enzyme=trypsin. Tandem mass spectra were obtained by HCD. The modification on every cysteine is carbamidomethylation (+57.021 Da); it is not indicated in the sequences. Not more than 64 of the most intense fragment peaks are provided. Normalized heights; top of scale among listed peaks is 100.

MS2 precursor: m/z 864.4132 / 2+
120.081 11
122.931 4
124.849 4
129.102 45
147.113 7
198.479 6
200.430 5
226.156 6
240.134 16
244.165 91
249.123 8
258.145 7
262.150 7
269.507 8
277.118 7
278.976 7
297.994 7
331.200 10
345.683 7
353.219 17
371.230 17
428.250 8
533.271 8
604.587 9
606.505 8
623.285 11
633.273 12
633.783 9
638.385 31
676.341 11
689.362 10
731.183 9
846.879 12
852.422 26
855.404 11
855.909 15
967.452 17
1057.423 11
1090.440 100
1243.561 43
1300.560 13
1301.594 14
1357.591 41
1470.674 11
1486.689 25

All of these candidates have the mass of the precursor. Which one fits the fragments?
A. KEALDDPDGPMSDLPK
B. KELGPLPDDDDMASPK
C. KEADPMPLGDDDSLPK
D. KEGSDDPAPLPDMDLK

(B)
Matched fragment ions of the b and y series: 4 for A, 12 for B, 4 for C and 3 for D.

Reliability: near certain, 99%
Peak labels:
1090.440	y(10)
244.165	y(2)
129.102	y(1)-H2O
1357.591	y(13)
638.385	b(6)
371.230	b(3)
353.219	b(3)-H2O
240.134	b(2)-H2O
855.909	precursor-NH3++
1300.560	y(12)
1470.674	y(14)
855.404	precursor-H2O++
331.200	y(3)
533.271	y(5)
428.250	b(4)
258.145	b(2)
147.113	y(1)
226.156	y(2)-H2O